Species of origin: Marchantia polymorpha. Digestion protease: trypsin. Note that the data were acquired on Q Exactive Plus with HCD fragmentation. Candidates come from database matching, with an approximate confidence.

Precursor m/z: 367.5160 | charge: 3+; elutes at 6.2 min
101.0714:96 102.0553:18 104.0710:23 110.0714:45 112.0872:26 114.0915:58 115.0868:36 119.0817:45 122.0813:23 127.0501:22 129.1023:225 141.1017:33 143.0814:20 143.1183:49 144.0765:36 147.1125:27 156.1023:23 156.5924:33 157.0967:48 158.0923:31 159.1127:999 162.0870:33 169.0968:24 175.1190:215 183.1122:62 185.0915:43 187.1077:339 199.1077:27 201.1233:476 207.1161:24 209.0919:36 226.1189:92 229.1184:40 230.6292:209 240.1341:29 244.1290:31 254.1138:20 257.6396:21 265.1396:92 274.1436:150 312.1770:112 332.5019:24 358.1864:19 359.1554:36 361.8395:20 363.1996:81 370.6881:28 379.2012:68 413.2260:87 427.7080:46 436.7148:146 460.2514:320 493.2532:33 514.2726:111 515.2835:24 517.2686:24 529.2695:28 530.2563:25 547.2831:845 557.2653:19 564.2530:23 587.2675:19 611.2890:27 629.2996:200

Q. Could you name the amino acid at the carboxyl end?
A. R, arginine.

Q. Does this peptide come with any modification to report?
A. Modifications to report: none.

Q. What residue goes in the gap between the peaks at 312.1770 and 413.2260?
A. A residue mass of 101.0477, that of threonine (T), matches the observed gap of 101.0490.

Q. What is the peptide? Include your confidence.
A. {"DLDKDTTHR": "99%"}

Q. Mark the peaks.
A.
m/z 175.12: y1
m/z 312.18: y2
m/z 156.59: y2^2+
m/z 413.23: y3
m/z 207.12: y3^2+
m/z 514.27: y4
m/z 257.64: y4^2+
m/z 629.30: y5
m/z 379.20: y6^2+
m/z 436.71: y7^2+
m/z 493.25: y8^2+
m/z 229.12: b2
m/z 587.27: b5
m/z 158.09: y1-17
m/z 611.29: y5-18
m/z 370.69: y6-17^2+
m/z 427.71: y7-18^2+
m/z 201.12: a2
m/z 361.84: precursor-17^3+
m/z 359.16: int(DKD)
m/z 110.07: immonium H
m/z 112.09: immonium R-17

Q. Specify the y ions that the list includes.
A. y1, y2, y3, y4, y5, y6, y7 and y8.

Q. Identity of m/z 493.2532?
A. Peak at m/z 493.2532, assigned y8^2+: the last 8 residues (LDKDTTHR), charge 2+.

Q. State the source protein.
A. ABC transporter E family member 2 (AXG93_242s1020, A0A176VNR2), residues 78 to 86.

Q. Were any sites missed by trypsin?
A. The sequence shows 1: after K4.